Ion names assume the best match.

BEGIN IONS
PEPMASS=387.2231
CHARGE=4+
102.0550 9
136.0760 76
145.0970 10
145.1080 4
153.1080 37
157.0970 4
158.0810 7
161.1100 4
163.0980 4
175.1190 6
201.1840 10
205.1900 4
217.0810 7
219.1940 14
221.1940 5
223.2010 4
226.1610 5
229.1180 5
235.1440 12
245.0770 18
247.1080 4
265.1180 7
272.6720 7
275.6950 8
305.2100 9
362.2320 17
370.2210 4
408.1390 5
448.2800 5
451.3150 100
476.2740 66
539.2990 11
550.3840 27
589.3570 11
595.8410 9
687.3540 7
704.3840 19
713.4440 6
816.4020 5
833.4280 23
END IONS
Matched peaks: 451.3150 y1, 226.1610 y1^2+, 550.3840 y2, 275.6950 y2^2+, 713.4440 y3, 362.2320 b1, 476.2740 b2, 589.3570 b3, 704.3840 b4, 833.4280 b5, 687.3540 b4-17, 816.4020 b5-17, 448.2800 a2, 217.0810 DE-28 internal, 229.1180 LD internal, 245.0770 DE internal, 408.1390 DEY internal, 102.0550 Imm-E, 136.0760 Imm-Y, 305.2100 cleaved tag
Proposed peptide: (+304.21)-GNLDEYVK(+304.21), 99%
Mods: an iTRAQ 8-plex tag on the N-terminus and an iTRAQ 8-plex tag on K8; Elemental formula: C55[13C]14H112N16[15N]2O21; Precursor mass error: -1.7 ppm; Intensity explained: 72%; Backbone bonds with an ion: 7 of 7; Protein's organism: Phaeodactylum tricornutum; Observed mass: 1544.863 Da; Stretches of unproven order: none

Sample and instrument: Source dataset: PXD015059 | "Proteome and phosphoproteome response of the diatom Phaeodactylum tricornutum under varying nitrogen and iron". The analysed material came from Phaeodactylum tricornutum. Sample details: material: cells. The peptides result from digestion with trypsin. Measurements were performed with LTQ Orbitrap Velos as the instrument.